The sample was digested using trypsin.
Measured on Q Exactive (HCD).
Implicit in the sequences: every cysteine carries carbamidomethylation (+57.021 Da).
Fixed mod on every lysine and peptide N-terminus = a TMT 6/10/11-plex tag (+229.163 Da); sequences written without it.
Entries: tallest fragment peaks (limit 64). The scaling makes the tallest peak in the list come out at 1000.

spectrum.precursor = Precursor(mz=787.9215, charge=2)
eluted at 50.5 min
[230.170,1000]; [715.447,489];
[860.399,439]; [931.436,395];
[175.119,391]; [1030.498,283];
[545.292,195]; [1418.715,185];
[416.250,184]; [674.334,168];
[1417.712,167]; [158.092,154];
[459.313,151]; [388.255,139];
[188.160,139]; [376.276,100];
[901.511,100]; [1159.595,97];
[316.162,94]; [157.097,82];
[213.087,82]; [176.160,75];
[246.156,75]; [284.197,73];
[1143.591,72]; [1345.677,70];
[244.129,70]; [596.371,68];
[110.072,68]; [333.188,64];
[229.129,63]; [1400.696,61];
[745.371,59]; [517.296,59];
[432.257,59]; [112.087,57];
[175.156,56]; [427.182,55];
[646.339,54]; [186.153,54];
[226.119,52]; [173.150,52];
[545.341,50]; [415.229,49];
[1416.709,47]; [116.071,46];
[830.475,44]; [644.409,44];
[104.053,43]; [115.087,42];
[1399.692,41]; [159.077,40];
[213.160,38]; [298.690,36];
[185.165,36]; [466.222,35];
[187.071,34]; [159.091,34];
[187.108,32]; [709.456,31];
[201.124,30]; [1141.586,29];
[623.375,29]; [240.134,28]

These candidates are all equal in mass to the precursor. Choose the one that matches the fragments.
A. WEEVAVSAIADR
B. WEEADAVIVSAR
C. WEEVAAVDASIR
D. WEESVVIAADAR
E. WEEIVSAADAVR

B
b and y ions matched to peaks: 6 for A, 18 for B, 6 for C, 7 for D and 6 for E.

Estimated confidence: secure, 99%
Peak identities:
112.09	Imm-R-NH3
158.09	y1-NH3
159.08	internal SA
159.09	Imm-W
175.12	y1
185.17	internal VI-CO
187.07	internal AD
187.11	internal VS
213.16	internal VI
229.13	y2-NH3
230.17	tag ion
246.16	y2
284.20	internal AVI
316.16	y3-NH3
333.19	y3
388.26	a1
415.23	y4-NH3
416.25	b1
432.26	y4
517.30	a2
545.29	b2
545.34	y5
644.41	y6
646.34	a3
674.33	b3
715.45	y7
745.37	b4
830.48	y8
860.40	b5
901.51	y9
931.44	b6
1030.50	b7
1141.59	y11-H2O
1143.59	b8
1159.60	y11